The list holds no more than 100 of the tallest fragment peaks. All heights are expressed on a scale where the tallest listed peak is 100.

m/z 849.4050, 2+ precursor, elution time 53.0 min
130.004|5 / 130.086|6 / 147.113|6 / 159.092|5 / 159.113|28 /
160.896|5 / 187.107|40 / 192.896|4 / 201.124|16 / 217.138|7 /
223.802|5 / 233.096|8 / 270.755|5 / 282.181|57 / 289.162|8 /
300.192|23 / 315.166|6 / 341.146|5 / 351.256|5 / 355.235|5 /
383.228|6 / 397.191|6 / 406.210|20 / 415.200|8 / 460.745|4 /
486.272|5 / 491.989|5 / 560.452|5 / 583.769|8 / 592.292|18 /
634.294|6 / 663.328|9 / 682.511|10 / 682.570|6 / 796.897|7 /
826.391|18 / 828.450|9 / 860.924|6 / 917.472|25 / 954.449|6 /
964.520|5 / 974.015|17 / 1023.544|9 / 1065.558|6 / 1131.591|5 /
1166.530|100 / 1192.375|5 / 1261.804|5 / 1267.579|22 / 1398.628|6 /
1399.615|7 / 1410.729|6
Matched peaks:
ion	m/z
y1	147.113
y4	406.210
y5	592.292
y6	663.328
y7	826.391
y8	954.449
y10	1166.530
y10(2+)	583.769
y11	1267.579
y11(2+)	634.294
y12	1398.628
b2	187.107
b3	300.192
y1-NH3	130.086
b3-H2O	282.181
a2	159.113
internal-SL	201.124
internal-MT	233.096
internal-PDQ	341.146
imm W	159.092
Peptide candidates:
1) VSLMTPDQYAWGAMK	confident
Chemical formula: C76H116N18O22S2 | Monoisotopic mass: 1696.7953 Da | Error: +0.1 ppm | Explained intensity: 65% | Protein match: Sll1273 protein (sll1273, P73541) | Location: 76-90 | Precursor neutral mass: 1696.795 Da | Stretches of unproven order: V1-S2, P6-D7, G12-M14

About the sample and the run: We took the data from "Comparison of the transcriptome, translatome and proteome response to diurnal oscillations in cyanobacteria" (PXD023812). Species of origin: Synechocystis sp. PCC 6803 substr. GT-I. The sample: strain: PCC 6803 substrain GT-I; material: cells; medium: BG-11; setting: turbidostat photobioreactor, artificial day-night light regime, 7% CO2. Digestion protease: trypsin. Tandem mass spectra were obtained on Q Exactive HF by means of HCD fragmentation.